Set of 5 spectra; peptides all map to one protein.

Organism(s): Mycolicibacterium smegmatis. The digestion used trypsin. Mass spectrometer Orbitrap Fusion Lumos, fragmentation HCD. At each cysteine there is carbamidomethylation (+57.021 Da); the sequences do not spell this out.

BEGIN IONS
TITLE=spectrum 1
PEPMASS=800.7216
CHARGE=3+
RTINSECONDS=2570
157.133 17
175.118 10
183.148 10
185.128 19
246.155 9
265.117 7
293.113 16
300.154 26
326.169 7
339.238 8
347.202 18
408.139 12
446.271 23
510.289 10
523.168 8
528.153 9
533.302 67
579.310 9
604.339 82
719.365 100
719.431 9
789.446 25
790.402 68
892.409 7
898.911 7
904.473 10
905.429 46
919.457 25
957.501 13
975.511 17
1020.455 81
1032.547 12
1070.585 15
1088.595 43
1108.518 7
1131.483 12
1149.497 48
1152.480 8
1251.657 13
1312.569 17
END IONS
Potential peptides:
1. LADPIKYSSLYEDDADASVTAR | secure, 99%
Assigned peaks: a(2) 157.133 | y(1) 175.118 | b(2) 185.128 | y(2) 246.155 | YE-CO internal 265.117 | YE internal 293.113 | b(3) 300.154 | DPI internal 326.169 | PIK internal 339.238 | y(3) 347.202 | YED internal 408.139 | y(4) 446.271 | b(5) 510.289 | YEDD internal 523.168 | y(5) 533.302 | y(6) 604.339 | y(7) 719.365 | y(8) 790.402 | b(16)^2 898.911 | y(9) 905.429 | b(9)-H2O 957.501 | b(9) 975.511 | y(10) 1020.455 | b(10)-H2O 1070.585 | b(10) 1088.595 | y(20)^2 1108.518 | y(11)-H2O 1131.483 | y(11) 1149.497 | b(11) 1251.657 | y(12) 1312.569

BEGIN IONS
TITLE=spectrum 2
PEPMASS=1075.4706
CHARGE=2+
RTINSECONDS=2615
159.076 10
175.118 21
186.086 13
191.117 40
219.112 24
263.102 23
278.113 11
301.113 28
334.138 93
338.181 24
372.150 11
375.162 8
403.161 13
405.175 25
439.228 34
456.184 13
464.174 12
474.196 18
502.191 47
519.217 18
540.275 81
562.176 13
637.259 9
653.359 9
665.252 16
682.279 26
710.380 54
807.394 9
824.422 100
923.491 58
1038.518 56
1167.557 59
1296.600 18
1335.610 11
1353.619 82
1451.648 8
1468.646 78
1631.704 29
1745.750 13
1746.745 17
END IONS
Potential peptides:
1. AFDANYDGEEDVNGLTTYR | secure, 99%
Assigned peaks: y(1) 175.118 | AN internal 186.086 | a(2) 191.117 | b(2) 219.112 | FD internal 263.102 | NY internal 278.113 | DAN internal 301.113 | b(3) 334.138 | y(2) 338.181 | b(4) 405.175 | y(3) 439.228 | DANY internal 464.174 | b(5)-NH3 502.191 | b(5) 519.217 | y(4) 540.275 | y(5) 653.359 | b(6)-NH3 665.252 | b(6) 682.279 | y(6) 710.380 | y(7)-NH3 807.394 | y(7) 824.422 | y(8) 923.491 | y(9) 1038.518 | y(10) 1167.557 | y(11) 1296.600 | y(12)-H2O 1335.610 | y(12) 1353.619 | y(13) 1468.646 | y(14) 1631.704 | y(15) 1745.750 | y(15) 13C 1746.745

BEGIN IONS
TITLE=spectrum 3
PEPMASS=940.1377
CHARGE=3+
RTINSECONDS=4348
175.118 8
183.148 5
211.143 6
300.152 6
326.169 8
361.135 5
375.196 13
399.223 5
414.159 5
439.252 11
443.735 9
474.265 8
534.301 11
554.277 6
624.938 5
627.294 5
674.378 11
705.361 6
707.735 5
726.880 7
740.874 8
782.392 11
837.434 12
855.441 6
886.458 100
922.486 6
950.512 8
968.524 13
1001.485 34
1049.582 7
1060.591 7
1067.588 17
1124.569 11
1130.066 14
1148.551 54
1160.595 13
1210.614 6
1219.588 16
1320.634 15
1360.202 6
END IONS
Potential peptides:
1. IPLDIDTSLVSDGTATAFDPDSLVAER | secure, 99%
Assigned peaks: y(1) 175.118 | a(2) 183.148 | b(2) 211.143 | VAE internal 300.152 | PLD internal 326.169 | SDGT internal 361.135 | y(3) 375.196 | b(4) 439.252 | y(8)^2 443.735 | y(4) 474.265 | PLDID internal 554.277 | y(6) 674.378 | b(8)-H2O 837.434 | b(8) 855.441 | y(8) 886.458 | b(9)-H2O 950.512 | b(9) 968.524 | y(9) 1001.485 | b(10)-H2O 1049.582 | b(10) 1067.588 | y(10) 1148.551 | y(11) 1219.588 | y(12) 1320.634

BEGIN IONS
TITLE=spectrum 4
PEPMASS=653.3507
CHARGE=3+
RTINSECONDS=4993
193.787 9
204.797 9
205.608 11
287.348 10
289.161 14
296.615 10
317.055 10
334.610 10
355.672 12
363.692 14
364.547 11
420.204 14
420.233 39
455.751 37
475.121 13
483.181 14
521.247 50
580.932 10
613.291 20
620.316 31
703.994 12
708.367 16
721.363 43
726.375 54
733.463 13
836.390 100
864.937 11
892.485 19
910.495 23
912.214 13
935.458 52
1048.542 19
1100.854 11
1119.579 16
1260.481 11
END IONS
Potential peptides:
1. QQDAGLLLALVDTVTMNR | secure, 99%
Assigned peaks: y(2) 289.161 | y(3) 420.204 | b(5)-NH3 483.181 | y(4) 521.247 | b(6) 613.291 | y(5) 620.316 | b(7)-H2O 708.367 | y(6) 721.363 | b(7) 726.375 | y(7) 836.390 | b(9)-H2O 892.485 | b(9) 910.495 | y(8) 935.458 | y(9) 1048.542 | y(10) 1119.579

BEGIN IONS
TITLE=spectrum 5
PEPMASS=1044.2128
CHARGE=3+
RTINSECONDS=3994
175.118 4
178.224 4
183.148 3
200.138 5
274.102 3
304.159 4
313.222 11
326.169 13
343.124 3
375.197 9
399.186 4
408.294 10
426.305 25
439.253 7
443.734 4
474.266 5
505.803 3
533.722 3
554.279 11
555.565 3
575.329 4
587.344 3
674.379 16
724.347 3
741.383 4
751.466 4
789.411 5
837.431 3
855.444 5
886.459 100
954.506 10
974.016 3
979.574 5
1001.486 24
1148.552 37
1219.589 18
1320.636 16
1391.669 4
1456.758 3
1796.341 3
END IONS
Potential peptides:
1. IAKIPLDIDTSLVSDGTATAFDPDSLVAER | secure, 99%
Assigned peaks: y(1) 175.118 | AK internal 200.138 | DGT internal 274.102 | y(2) 304.159 | b(3) 313.222 | PLD internal 326.169 | y(3) 375.197 | b(4)-H2O 408.294 | b(4) 426.305 | IPLD internal 439.253 | y(8)^2 443.734 | y(4) 474.266 | PLDID internal 554.279 | b(11)-H2O^2 575.329 | y(5) 587.344 | y(6) 674.379 | b(7) 751.466 | y(7) 789.411 | y(8) 886.459 | b(9) 979.574 | y(9) 1001.486 | y(10) 1148.552 | y(11) 1219.589 | y(12) 1320.636 | y(13) 1391.669

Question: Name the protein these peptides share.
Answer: Conserved membrane protein (MSMEI_0310, I7G1K3).

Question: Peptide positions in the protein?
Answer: IAKIPLDIDTSLVSDGTATAFDPDSLVAER (32-61), IPLDIDTSLVSDGTATAFDPDSLVAER (35-61), QQDAGLLLALVDTVTMNR (101-118), AFDANYDGEEDVNGLTTYR (179-197), LADPIKYSSLYEDDADASVTAR (210-231).

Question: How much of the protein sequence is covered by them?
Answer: Covered: 89 of 394 residues = 23%.